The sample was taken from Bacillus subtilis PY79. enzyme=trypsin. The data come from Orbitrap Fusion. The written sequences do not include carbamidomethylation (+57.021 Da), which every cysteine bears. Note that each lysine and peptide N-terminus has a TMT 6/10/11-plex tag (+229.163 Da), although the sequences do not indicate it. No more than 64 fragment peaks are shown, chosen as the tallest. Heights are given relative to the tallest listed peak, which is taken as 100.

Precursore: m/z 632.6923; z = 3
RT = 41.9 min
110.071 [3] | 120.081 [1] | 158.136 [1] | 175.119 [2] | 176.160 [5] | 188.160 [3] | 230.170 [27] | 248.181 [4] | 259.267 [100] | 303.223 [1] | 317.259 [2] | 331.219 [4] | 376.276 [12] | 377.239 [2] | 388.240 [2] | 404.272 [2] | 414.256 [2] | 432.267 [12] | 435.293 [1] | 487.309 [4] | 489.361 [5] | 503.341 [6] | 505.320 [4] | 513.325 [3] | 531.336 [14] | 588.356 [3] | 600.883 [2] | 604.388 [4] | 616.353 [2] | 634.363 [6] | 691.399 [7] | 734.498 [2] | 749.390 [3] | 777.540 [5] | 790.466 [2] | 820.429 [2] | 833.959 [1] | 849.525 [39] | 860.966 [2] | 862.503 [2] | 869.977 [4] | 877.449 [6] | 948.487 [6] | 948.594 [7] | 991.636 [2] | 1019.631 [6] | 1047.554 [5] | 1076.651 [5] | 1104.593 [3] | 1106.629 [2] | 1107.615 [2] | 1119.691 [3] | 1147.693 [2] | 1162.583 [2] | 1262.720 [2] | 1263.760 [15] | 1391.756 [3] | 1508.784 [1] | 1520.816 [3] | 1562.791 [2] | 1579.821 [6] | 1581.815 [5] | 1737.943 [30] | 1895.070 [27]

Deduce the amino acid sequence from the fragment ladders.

The precursor ion at m/z 632.6923 carries charge 3+, so its neutral mass is 1895.055 Da.

Starting from water plus a proton (19.018), the y series reads from the C-terminus:
y1 376.276: +357.258 = K(+229.16)
y2 505.320: +129.044 = E
y3 634.363: +129.043 = E
y4 749.390: +115.027 = D
y5 820.429: +71.039 = A
y6 877.449: +57.020 = G
y7 948.487: +71.038 = A
y8 1047.554: +99.067 = V
y9 1162.583: +115.029 = D
Spacing between the final y ion and MH+: 733.48 = a gap (could be F + K(+229.16), after taking off the terminal +229.16, in either order)

The b ions, taken from the N-terminus, build up from a proton (1.007):
b1 377.239: +376.232 = F with the terminal +229.16
b2 734.498: +357.259 = K(+229.16)
b3 849.525: +115.027 = D
b4 948.594: +99.069 = V
b5 1019.631: +71.037 = A
b6 1076.651: +57.020 = G
b7 1147.693: +71.042 = A
b8 1262.720: +115.027 = D
b9 1391.756: +129.036 = E
b10 1520.816: +129.060 = E
Step from the final b ion to the whole peptide (MH+ - H2O): 357.24 = K(+229.16)

FKDVAGADEEK is the matched peptide, and its calculated mass is 1895.061 Da.

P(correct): 99%
Explained peaks:
* 120.08 = Imm-F
* 230.17 = cleaved tag
* 376.28 = y1
* 377.24 = b1
* 487.31 = y2-18
* 505.32 = y2
* 616.35 = y3-18
* 634.36 = y3
* 734.50 = b2
* 749.39 = y4
* 820.43 = y5
* 849.53 = b3
* 877.45 = y6
* 948.49 = y7
* 948.59 = b4
* 991.64 = a5
* 1019.63 = b5
* 1047.55 = y8
* 1076.65 = b6
* 1119.69 = a7
* 1147.69 = b7
* 1162.58 = y9
* 1262.72 = b8
* 1391.76 = b9
* 1520.82 = b10